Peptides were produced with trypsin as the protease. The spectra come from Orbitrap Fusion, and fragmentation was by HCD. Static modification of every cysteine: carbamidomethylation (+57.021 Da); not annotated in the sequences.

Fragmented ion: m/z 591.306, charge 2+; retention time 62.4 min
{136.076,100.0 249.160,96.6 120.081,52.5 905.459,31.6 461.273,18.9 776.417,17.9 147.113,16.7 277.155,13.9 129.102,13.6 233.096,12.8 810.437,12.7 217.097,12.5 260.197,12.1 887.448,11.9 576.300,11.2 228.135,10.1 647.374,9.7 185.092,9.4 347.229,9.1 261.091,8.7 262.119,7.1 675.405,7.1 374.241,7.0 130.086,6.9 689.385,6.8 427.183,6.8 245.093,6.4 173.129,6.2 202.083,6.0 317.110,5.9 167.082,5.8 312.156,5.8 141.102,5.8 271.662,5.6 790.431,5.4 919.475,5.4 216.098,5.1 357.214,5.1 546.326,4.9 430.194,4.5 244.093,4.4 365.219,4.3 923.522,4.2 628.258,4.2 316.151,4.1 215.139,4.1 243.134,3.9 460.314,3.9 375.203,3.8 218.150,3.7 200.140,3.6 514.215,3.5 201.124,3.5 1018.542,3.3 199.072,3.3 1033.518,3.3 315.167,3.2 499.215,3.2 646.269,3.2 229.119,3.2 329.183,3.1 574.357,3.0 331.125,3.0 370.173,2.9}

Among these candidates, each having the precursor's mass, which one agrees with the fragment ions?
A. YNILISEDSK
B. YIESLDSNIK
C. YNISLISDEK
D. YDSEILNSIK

Which one? B, YIESLDSNIK.

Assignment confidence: 99%
Matched peaks: 129.102 is y1-H2O, 130.086 is y1-NH3, 136.076 is Y immonium, 147.113 is y1, 173.129 is SL-CO internal, 200.140 is NI-CO internal, 201.124 is SL internal, 202.083 is SN internal, 215.139 is IE-CO internal, 228.135 is NI internal, 229.119 is LD internal, 243.134 is IE internal, 249.160 is a2, 260.197 is y2, 277.155 is b2, 315.167 is SNI internal, 316.151 is SLD internal, 317.110 is DSN internal, 357.214 is y3-NH3, 374.241 is y3, 430.194 is LDSN internal, 461.273 is y4, 576.300 is y5, 689.385 is y6, 776.417 is y7, 887.448 is y8-H2O, 905.459 is y8, 1018.542 is y9
Likely co-fragmented peptide: FNEDTNLSLK [z=2] - 262.119 is b2, 347.229 is y3, 460.314 is y4, 574.357 is y5, 675.405 is y6, 790.431 is y7, 919.475 is y8, 1033.518 is y9